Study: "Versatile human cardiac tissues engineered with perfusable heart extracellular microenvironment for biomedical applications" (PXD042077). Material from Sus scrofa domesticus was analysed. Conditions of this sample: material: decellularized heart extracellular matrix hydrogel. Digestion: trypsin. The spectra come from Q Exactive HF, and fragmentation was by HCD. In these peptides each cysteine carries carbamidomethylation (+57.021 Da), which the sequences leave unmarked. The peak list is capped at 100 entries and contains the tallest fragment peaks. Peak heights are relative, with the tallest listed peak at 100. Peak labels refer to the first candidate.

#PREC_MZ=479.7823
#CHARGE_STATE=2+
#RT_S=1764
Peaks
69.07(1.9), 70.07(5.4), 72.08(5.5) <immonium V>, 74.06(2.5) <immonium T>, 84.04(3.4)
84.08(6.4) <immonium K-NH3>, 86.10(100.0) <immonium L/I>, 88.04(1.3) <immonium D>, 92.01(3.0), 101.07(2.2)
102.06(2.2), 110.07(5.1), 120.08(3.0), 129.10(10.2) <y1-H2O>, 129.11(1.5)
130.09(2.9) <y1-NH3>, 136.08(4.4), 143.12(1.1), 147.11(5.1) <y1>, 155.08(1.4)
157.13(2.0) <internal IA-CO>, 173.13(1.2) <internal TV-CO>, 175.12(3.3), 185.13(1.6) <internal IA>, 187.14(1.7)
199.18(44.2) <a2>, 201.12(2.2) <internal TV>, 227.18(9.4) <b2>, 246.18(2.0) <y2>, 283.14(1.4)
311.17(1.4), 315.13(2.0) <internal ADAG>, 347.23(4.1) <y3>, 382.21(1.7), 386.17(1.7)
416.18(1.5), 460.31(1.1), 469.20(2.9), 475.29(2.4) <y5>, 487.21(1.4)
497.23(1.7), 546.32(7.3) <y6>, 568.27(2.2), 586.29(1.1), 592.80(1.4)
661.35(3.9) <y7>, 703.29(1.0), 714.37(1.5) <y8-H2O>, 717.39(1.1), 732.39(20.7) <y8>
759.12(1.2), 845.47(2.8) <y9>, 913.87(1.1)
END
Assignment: IIADAGATVK
Match confidence: firm, 99%
Chemical formula: C42H75N11O14 | Precursor error: +0.6 ppm | Cleavages seen: 8 of 9 | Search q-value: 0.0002 | Stretches of unproven order: G6-A7